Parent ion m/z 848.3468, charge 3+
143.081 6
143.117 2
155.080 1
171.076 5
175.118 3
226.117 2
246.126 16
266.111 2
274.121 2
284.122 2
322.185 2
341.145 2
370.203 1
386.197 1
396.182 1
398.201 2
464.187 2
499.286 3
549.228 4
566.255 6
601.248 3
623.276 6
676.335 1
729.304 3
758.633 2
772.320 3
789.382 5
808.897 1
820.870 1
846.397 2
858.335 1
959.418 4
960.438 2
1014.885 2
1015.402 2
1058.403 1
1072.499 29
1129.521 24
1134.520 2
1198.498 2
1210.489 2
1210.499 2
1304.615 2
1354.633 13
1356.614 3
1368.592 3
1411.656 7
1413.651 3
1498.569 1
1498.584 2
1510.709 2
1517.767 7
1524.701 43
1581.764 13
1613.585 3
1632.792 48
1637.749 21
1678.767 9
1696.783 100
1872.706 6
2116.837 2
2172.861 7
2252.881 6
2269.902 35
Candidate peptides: {"C[+57.0215]LPGSGVC[+57.0215]VDC[+57.0215]QHNTEGAHC[+57.0215]ER": "99%"}
PTMs: carbamidomethylation on C1, carbamidomethylation on C8, carbamidomethylation on C11 and carbamidomethylation on C20
Calculated monoisotopic mass: 2542.0206 Da
Mass error: -0.8 ppm
Bond coverage: 9 of 21
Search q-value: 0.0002
Source protein: Laminin subunit alpha-5 (LAMA5, O15230)
Position in protein: 1873-1894
Precursor neutral mass: 2542.019 Da
Peak identities:
y1	175.118
a2	246.126
b2	274.121
y3	464.187
y4	601.248
y6	729.304
y10	1210.499
y12	1498.584
y15	1872.706
y19	2172.861
y20-NH3	2252.881
y20	2269.902

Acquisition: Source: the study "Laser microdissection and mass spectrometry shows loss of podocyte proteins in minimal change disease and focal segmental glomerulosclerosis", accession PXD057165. The sample is from Homo sapiens. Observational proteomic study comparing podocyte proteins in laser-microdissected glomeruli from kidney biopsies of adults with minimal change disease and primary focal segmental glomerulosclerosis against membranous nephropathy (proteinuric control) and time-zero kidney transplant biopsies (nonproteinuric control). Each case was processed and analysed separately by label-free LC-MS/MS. Conditions of this sample: material: kidney glomeruli (laser-microdissected, FFPE biopsy); clinical group: primary focal segmental glomerulosclerosis. Proteolysis: trypsin. Recorded on Q Exactive.